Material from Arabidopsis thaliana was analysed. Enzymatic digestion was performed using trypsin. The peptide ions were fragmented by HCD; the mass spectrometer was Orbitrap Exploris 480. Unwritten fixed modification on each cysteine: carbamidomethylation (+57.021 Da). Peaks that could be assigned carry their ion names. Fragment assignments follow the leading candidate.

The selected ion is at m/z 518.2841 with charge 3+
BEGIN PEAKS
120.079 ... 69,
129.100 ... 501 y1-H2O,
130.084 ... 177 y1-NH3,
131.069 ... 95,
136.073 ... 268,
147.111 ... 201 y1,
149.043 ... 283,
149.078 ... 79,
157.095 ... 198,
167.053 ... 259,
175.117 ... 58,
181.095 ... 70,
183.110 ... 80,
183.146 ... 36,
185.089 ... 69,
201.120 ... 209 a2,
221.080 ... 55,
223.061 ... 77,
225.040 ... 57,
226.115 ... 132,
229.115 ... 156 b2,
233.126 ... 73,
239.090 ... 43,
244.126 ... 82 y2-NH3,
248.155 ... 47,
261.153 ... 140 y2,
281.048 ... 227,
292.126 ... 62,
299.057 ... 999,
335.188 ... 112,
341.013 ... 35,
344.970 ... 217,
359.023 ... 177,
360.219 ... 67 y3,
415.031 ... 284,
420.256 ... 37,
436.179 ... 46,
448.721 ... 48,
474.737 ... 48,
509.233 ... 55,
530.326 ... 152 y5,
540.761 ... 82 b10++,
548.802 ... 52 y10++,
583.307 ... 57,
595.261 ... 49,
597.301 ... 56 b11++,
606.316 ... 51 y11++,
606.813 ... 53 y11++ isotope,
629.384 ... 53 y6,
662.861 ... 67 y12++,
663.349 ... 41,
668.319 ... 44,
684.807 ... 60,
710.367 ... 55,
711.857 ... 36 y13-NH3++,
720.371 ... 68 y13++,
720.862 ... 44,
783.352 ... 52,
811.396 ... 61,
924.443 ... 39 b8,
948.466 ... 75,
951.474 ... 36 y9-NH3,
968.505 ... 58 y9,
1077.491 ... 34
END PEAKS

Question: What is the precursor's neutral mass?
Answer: 1551.830 Da, obtained as 3 × (m/z − 1.00728).

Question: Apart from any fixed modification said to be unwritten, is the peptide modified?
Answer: None.

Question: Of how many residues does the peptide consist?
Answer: 14 amino acid residues.

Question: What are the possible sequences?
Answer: LDLDKSDHVGLVNK (99%)

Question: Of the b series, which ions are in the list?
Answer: b2, b8, b10 and b11.

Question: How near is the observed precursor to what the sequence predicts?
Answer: The calculated value is m/z 518.2825, and the resulting error is +3.1 ppm.

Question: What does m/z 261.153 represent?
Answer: What appears at m/z 261.153 is y2, namely the last 2 residues (NK), charge 1+.